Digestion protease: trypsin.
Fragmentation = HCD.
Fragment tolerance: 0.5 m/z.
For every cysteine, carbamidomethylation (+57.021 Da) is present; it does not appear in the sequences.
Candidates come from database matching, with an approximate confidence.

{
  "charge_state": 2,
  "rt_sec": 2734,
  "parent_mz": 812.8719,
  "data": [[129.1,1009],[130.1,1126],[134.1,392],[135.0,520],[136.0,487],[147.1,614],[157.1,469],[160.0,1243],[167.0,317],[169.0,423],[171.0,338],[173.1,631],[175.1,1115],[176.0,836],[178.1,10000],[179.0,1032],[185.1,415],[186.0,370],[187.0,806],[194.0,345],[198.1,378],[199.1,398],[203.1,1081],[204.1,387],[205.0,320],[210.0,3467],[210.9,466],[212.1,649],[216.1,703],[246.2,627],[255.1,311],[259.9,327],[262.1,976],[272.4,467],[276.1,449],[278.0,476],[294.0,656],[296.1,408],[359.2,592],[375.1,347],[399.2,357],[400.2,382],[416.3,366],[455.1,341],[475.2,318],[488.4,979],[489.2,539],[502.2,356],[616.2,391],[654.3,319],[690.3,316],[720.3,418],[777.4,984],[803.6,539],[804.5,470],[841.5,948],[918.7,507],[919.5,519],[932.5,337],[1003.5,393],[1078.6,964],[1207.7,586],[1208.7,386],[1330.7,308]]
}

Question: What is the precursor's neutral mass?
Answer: 1623.729 Da, the result of (m/z minus 1.00728) times 2.

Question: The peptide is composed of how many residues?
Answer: Peptide length = 14 residues.

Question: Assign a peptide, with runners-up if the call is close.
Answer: TTNTECDVTDEIVK - 99%

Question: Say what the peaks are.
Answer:
129.1: y1-H2O
130.1: y1-NH3
147.1: y1
175.1: a2
185.1: b2-H2O
203.1: b2
246.2: y2
359.2: y3
400.2: b4-H2O
488.4: y4
690.3: b6-NH3
803.6: y7
1078.6: y9
1207.7: y10
1208.7: y10 13C

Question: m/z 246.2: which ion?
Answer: The ion y2 gives the peak at m/z 246.2; it corresponds to the last 2 residues (VK), charge 1+.

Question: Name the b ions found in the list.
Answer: b2.